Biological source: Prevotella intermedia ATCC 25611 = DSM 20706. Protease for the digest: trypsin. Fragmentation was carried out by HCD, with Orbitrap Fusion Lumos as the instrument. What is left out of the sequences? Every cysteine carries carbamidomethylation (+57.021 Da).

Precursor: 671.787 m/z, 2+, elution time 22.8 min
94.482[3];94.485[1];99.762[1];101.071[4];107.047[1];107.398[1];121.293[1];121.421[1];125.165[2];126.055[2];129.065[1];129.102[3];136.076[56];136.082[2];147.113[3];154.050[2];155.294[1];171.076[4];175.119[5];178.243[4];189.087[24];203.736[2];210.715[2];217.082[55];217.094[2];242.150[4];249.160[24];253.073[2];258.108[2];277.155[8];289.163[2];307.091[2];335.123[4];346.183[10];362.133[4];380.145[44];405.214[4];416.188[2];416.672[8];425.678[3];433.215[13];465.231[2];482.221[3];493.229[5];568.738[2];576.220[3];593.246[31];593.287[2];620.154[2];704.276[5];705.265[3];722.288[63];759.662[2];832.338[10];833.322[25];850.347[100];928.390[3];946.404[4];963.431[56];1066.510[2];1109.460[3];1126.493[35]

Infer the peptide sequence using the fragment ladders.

Precursor at m/z 671.787 and 2+, hence neutral mass 1341.559 Da.

y series, read from the C-terminus, beginning at water plus a proton (19.018):
y1 175.119: +156.101 = R
y2 289.163: +114.044 = N
y3 346.183: +57.020 = G
y4 433.215: +87.032 = S
y5 593.246: +160.031 = C(+57.02)
y6 722.288: +129.042 = E
y7 850.347: +128.059 = Q
y8 963.431: +113.084 = L/I
y9 1126.493: +163.062 = Y
Delta (MH+ - last y): 216.07 = a gap consistent with D + T, or E + S

The b ladder begins at 1.007 (a proton) and is read from the N-terminus:
b2 217.082: +216.075 = a gap consistent with D + T, or E + S
b3 380.145: +163.063 = Y
b4 493.229: +113.084 = L/I

Putting the steps together: {216.075}YLQECSGNR. This is not a full sequence. Leu and Ile weigh the same, so both are written L.

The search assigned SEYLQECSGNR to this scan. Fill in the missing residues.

216.075 = SE (calculated 216.075)
Total: 1341.562 Da calculated, 1341.559 Da from the precursor.

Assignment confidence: very strong
Ion assignments:
m/z 175.119: y1
m/z 289.163: y2
m/z 346.183: y3
m/z 433.215: y4
m/z 593.246: y5
m/z 722.288: y6
m/z 850.347: y7
m/z 425.678: y7²⁺
m/z 963.431: y8
m/z 482.221: y8²⁺
m/z 1126.493: y9
m/z 217.082: b2
m/z 380.145: b3
m/z 493.229: b4
m/z 416.188: y4-NH3
m/z 576.220: y5-NH3
m/z 704.276: y6-H2O
m/z 705.265: y6-NH3
m/z 832.338: y7-H2O
m/z 833.322: y7-NH3
m/z 416.672: y7-H2O²⁺
m/z 946.404: y8-NH3
m/z 1109.460: y9-NH3
m/z 362.133: b3-H2O
m/z 189.087: a2
m/z 465.231: a4
m/z 242.150: internal LQ
m/z 249.160: internal YL-CO
m/z 258.108: internal QE
m/z 277.155: internal YL
m/z 405.214: internal YLQ
m/z 101.071: imm. Q
m/z 136.076: imm. Y